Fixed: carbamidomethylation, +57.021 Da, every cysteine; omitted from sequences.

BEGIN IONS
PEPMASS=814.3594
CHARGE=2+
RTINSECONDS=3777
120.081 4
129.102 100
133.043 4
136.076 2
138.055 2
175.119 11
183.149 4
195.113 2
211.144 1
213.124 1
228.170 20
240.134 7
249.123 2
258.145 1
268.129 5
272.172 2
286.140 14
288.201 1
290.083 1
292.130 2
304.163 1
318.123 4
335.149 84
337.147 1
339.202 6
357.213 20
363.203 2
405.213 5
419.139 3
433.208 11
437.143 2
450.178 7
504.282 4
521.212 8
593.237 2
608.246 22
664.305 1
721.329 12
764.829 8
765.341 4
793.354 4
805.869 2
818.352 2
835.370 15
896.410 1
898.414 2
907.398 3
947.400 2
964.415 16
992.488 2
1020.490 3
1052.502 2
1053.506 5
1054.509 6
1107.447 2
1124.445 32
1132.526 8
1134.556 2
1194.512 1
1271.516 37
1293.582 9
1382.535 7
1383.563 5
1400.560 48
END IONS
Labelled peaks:
| m/z | ion |
|---|---|
| 175.119 | y1 |
| 335.149 | y2 |
| 450.178 | y3 |
| 521.212 | y4 |
| 608.246 | y5 |
| 721.329 | y6 |
| 835.370 | y7 |
| 964.415 | y8 |
| 1124.445 | y9 |
| 1271.516 | y10 |
| 1400.560 | y11 |
| 764.829 | y12++ |
| 228.170 | b2 |
| 357.213 | b3 |
| 504.282 | b4 |
| 793.354 | b6 |
| 907.398 | b7 |
| 1020.490 | b8 |
| 1293.582 | b11 |
| 318.123 | y2-NH3 |
| 818.352 | y7-NH3 |
| 1382.535 | y11-H2O |
| 211.144 | b2-NH3 |
| 339.202 | b3-H2O |
| 992.488 | a8 |
| 240.134 | int KE-H2O |
| 258.145 | int KE |
| 290.083 | int CE |
| 405.213 | int KEF |
| 120.081 | imm(F) |
| 133.043 | imm(C(cam)) |
Shortlist:
1. VKEFCENLSADCR - high
PTMs: only the fixed ones; Chemical formula: C66H106N20O24S2; Theoretical neutral mass: 1626.7130 Da; Mass error: -5.4 ppm; Bonds covered: 12 of 12; Organism: Mus musculus; Precursor neutral mass: 1626.704 Da

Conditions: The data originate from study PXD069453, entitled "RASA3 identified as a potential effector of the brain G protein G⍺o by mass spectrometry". Source organism: Mus musculus. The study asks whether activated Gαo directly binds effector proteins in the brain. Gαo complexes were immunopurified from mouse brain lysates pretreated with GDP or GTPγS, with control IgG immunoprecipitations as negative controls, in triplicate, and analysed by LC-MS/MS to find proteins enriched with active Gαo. Conditions of this sample: material: whole brain lysate immunoprecipitate; treatment: anti-Gαo IP, GDP; dose: 100 µM nucleotide; extract: gel plug in-gel tryptic digest. The proteins had been digested by trypsin. Which instrument? Q Exactive Plus.